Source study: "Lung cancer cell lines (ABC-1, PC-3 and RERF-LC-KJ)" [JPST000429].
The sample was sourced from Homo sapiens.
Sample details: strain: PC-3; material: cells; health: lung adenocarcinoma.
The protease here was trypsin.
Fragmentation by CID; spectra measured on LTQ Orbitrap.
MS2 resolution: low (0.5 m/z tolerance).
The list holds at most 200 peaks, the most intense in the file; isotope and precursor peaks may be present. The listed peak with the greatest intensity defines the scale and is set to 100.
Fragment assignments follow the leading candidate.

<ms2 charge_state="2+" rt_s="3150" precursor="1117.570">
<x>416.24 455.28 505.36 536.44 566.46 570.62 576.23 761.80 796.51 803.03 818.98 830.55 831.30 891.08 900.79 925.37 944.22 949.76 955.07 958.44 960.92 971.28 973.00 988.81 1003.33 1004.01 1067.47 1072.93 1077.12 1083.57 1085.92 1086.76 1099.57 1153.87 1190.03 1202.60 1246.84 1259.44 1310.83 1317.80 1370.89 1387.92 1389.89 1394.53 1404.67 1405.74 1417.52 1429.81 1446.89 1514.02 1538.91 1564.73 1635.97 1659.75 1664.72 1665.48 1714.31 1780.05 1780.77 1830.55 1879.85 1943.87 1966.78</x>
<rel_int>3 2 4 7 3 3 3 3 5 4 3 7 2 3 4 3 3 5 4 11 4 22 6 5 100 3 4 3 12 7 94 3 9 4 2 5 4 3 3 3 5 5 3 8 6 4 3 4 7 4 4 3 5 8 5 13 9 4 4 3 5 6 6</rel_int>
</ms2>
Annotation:
y6: 576.23
y11: 1003.33
y15: 1317.80
y16: 1404.67
y18: 1664.72
b4: 455.28
b14: 1417.52
b20: 1943.87
b9-NH3: 971.28
y16 M+1: 1405.74
Putative peptide: TKPQDM(+15.99)ISAGGESVAGITAISGK
Certainty: 0.99
Could also be: none
Modified residues: oxidation on M6
Calculated mass: 2233.1260 Da
Matched intensity: 31%
From protein: Calpastatin (CAST, P20810)
Observed mass: 2233.125 Da